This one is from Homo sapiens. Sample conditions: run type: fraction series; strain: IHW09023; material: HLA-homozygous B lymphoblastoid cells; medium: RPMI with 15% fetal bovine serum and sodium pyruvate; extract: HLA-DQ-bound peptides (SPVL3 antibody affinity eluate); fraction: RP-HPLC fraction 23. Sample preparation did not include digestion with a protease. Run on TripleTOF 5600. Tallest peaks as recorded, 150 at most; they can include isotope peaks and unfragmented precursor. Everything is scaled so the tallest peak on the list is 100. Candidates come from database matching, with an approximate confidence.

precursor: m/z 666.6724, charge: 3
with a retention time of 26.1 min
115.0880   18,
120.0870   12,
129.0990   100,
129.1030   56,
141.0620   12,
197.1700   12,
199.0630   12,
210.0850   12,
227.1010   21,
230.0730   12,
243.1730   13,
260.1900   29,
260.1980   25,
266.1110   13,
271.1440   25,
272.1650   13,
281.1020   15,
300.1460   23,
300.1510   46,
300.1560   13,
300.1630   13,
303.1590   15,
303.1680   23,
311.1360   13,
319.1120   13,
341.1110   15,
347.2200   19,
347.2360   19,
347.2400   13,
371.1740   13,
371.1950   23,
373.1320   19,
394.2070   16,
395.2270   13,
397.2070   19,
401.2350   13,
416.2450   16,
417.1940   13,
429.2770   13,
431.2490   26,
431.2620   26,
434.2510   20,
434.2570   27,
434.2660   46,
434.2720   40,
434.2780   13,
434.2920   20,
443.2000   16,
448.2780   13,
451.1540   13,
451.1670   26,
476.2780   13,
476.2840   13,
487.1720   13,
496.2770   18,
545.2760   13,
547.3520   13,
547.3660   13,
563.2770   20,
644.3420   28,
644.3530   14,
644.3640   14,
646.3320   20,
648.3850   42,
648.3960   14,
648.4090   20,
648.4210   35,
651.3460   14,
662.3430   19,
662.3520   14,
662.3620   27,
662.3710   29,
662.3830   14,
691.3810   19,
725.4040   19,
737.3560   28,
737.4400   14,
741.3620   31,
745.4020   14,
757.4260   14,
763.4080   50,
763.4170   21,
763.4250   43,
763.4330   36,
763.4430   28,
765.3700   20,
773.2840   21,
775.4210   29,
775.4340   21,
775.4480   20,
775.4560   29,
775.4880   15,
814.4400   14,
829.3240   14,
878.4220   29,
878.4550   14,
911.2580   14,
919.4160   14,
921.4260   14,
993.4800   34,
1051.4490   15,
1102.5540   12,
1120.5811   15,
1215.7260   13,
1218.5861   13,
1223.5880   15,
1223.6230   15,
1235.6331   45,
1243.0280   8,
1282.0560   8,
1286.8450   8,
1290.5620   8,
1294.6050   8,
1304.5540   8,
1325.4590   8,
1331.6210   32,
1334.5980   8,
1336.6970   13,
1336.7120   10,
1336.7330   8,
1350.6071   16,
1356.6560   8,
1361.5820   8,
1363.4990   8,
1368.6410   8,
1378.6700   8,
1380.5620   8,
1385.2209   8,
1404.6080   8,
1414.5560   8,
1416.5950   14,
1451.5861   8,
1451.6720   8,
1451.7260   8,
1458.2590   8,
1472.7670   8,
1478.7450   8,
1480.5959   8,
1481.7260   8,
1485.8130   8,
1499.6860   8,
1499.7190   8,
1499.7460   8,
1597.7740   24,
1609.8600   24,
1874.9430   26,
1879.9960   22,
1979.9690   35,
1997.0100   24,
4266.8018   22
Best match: ADLAKYICDNQDTISSKL
Conf.: almost certain, 99%
Could also be: nothing close
Calculated mass: 1996.9776 Da; Matched intensity: 20%; Backbone bonds with an ion: 13 of 17; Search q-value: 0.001; Protein match: Albumin (ALB, P02769); Taxon: Bos taurus; Neutral mass: 1996.995 Da
Fragment assignments:
| m/z | ion |
|---|---|
| 243.1730 | y(2)-NH3 |
| 260.1980 | y(2) |
| 272.1650 | a(3) |
| 300.1510 | b(3) |
| 347.2360 | y(3) |
| 371.1950 | b(4) |
| 416.2450 | y(4)-H2O |
| 434.2570 | y(4) |
| 545.2760 | b(10)-H2O(2+) |
| 547.3520 | y(5) |
| 644.3420 | b(6)-H2O |
| 648.3960 | y(6) |
| 662.3520 | b(6) |
| 741.3620 | y(13)-H2O(2+) |
| 745.4020 | y(7)-H2O |
| 757.4260 | b(7)-H2O |
| 763.4170 | y(7) |
| 775.4340 | b(7) |
| 814.4400 | y(14)(2+) |
| 878.4550 | b(8) |
| 993.4800 | b(9) |
| 1102.5540 | y(10)-H2O |
| 1120.5811 | y(10) |
| 1218.5861 | b(11)-NH3 |
| 1223.5880 | y(11) |
| 1336.6970 | y(12) |
| 1350.6071 | b(12) |
| 1451.6720 | b(13) |
| 1481.7260 | y(13)-H2O |
| 1499.7190 | y(13) |
| 1609.8600 | y(14)-H2O |